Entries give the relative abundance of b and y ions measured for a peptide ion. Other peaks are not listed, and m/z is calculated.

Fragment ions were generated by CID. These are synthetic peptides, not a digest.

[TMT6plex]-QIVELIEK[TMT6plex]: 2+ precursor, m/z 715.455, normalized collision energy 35
358.229 100 b1
376.276 50 y1
471.313 75 b2
505.318 67 y2
570.381 67 b3
618.402 67 y3
699.424 83 b4
731.486 67 y4
812.508 67 b5
860.529 75 y5
925.592 50 b6
959.597 100 y6
1054.635 50 b7
1072.682 83 y7

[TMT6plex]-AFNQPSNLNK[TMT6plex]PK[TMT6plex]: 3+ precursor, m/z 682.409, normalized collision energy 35
301.207 9 b1
376.276 8 y1
415.797 7 y3 2+
448.276 8 b2
472.818 5 y4 2+
473.328 63 y2
529.360 10 y5 2+
562.319 13 b3
586.382 8 y6 2+
629.898 6 y7 2+
690.377 21 b4
742.453 4 y9 2+
787.430 54 b5
799.475 12 y10 2+
830.586 15 y3
835.475 3 b11 2+
873.009 23 y11 2+
874.462 7 b6
944.629 100 y4
988.505 6 b7
1057.713 3 y5
1101.589 4 b8
1171.756 2 y6
1215.632 3 b9
1355.841 5 y8

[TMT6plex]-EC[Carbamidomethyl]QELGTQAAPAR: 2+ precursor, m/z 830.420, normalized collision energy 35
343.209 35 y3
357.698 2 y7 2+
359.213 31 b1
414.246 16 y4
485.283 22 y5
507.272 3 y10 2+
519.243 21 b2
613.342 11 y6
647.302 26 b3
714.389 20 y7
771.411 76 y8
776.345 100 b4
884.495 71 y9
889.429 40 b5
946.450 20 b6
1013.537 34 y10
1047.498 10 b7
1141.596 17 y11
1175.556 24 b8
1246.594 31 b9
1301.627 47 y12
1317.631 100 b10
1485.720 24 b12

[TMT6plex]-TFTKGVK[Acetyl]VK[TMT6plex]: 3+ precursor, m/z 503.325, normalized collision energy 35
323.228 25 y3 2+
331.218 2 b1
354.218 5 b4 2+
372.763 9 y4 2+
376.276 53 y1
382.729 4 b5 2+
401.273 15 y5 2+
432.263 45 b6 2+
465.321 2 y6 2+
475.344 84 y2
478.286 3 b2
515.845 2 y7 2+
517.316 24 b7 2+
566.850 19 b8 2+
579.334 2 b3
589.379 4 y8 2+
645.450 100 y3
707.429 12 b4
744.518 3 y4
764.450 5 b5
801.540 9 y5
863.519 10 b6

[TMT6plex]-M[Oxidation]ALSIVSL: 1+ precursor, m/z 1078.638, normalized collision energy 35
377.206 4 b1
448.243 5 b2
561.327 17 b3
648.359 22 b4
761.443 47 b5
860.511 100 b6
947.543 38 b7

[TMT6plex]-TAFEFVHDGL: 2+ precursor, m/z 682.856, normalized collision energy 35
304.150 2 y3
331.218 2 b1
402.255 4 b2
441.209 27 y4
482.232 1 y8 2+
517.751 6 y9 2+
531.284 48 b7 2+
540.278 23 y5
549.323 8 b3
588.798 50 b8 2+
617.309 36 b9 2+
816.389 1 y7
825.434 35 b5
924.503 100 b6
963.457 1 y8
1034.494 1 y9
1061.562 6 b7